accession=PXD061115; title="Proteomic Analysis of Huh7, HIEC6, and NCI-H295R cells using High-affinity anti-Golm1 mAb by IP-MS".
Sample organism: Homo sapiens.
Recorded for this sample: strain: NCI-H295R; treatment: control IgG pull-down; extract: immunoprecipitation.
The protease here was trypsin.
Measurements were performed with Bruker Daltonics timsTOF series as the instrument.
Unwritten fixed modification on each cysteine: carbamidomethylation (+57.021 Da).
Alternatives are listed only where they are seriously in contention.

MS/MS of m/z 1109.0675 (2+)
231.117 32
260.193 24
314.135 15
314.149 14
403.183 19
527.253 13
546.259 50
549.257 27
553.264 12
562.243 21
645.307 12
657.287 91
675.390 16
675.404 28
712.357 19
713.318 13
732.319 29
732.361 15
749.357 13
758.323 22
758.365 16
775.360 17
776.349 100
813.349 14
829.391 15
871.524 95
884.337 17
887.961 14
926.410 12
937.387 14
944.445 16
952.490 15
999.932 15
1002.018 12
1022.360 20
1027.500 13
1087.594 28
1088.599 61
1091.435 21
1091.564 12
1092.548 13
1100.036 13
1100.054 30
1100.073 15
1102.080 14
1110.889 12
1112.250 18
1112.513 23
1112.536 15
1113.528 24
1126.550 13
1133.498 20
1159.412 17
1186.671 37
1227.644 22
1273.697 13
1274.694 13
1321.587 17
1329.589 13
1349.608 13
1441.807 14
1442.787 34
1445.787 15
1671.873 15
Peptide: DVVMTQ[Deamidated]TPASVSEPVGGTVTIK - strong
Modified residues: deamidation on Q6
Chemical formula: C95H161N23O35S
Share of listed intensity explained: 47%
Order not shown by the fragments: D1-V2, M4-T5, Q6-T7, P8-A9, S12-E13, P14-V15, G16-T20, I21-K22
Peak annotations: {"internal-VM": 231.117, "y2": 260.193, "internal-SEP": 314.135, "internal-SVSE": 403.183, "b5": 546.259, "b6-H2O": 657.287, "y7": 675.404, "b7": 776.349, "y9": 871.524, "b9": 944.445, "y19++": 952.490, "y20++": 1002.018, "y11": 1087.594, "precursor-H2O++": 1100.073, "b11-H2O": 1112.536, "b11-NH3": 1113.528, "y12": 1186.671, "y13": 1273.697, "y13 isotope": 1274.694, "b13-NH3": 1329.589, "y15": 1441.807, "y17": 1671.873}